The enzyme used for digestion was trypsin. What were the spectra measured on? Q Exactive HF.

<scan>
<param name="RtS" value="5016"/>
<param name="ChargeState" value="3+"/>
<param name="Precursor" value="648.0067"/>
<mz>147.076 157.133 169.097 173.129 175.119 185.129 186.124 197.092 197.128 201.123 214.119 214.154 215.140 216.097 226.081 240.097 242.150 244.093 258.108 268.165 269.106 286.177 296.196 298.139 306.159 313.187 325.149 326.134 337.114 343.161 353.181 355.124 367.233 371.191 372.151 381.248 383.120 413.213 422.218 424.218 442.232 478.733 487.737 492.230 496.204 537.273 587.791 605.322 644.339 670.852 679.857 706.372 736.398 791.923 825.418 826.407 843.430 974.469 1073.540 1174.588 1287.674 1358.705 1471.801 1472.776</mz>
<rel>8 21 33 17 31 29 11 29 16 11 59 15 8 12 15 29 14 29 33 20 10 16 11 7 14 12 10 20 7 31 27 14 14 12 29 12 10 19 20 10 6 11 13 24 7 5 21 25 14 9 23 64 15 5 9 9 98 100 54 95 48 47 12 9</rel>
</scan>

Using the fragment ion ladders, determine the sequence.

The precursor ion (m/z 648.0067, charge 3+) has a neutral mass of 1940.998 Da.

Series: y; read from: C-terminus; start: water plus a proton (19.018):
y1 175.119: +156.101 = R
y2 306.159: +131.040 = M
y4 605.322: +299.163 = a gap, perhaps L/I + W
y5 706.372: +101.050 = T
y6 843.430: +137.058 = H
y7 974.469: +131.039 = M
y8 1073.540: +99.071 = V
y9 1174.588: +101.048 = T
y10 1287.674: +113.086 = L/I
y11 1358.705: +71.031 = A
y12 1471.801: +113.096 = L/I
Delta (MH+ - last y): 470.20 = a gap, left open

b series (read from the N-terminus; start 1.007, a proton):
b2 214.119: +213.112 = a gap, perhaps G + R, or N + V
b3 343.161: +129.042 = E

The complement of y 1471.801 lies 128.05 from b 343.161: Q

The steps fix {213.112}EQLALTVMHT{299.163}MR, where a mass stands for residues that they leave open. L is written for L/I.

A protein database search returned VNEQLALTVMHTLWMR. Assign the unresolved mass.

VN weighs 213.111, for the gap of 213.112.
LW weighs 299.163, for the gap of 299.163.
Whole peptide: calculated 1940.996 Da, measured 1940.998.

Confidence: very high
Matched peaks:
974.47,y7
843.43,y6
1174.59,y9
706.37,y5
214.12,b2
1073.54,y8
1287.67,y10
1358.71,y11
258.11,internal EQ
343.16,b3
175.12,y1
197.09,b2-NH3
244.09,internal NE
240.10,internal EQ-H2O
185.13,internal LA
372.15,internal NEQ
353.18,internal EQL-H2O
605.32,y4
679.86,y11++
587.79,y9++
157.13,internal LA-CO
268.17,internal ALT-H2O
326.13,b3-NH3
422.22,y6++
413.21,y6-H2O++
173.13,internal TV-CO
197.13,internal LT-H2O
286.18,internal ALT
736.40,y12++
226.08,internal NE-H2O
214.15,internal QL-CO
306.16,y2
644.34,y10++
242.15,internal QL
487.74,y7++
1471.80,y12
313.19,internal QLA
216.10,internal NE-CO
371.19,internal EQL
478.73,y7-H2O++
186.12,a2
201.12,internal TV
269.11,internal MH
325.15,b3-H2O
670.85,y11-H2O++
825.42,y6-H2O
826.41,y6-NH3
215.14,internal LT
442.23,internal EQLA
791.92,y13-NH3++
537.27,y8++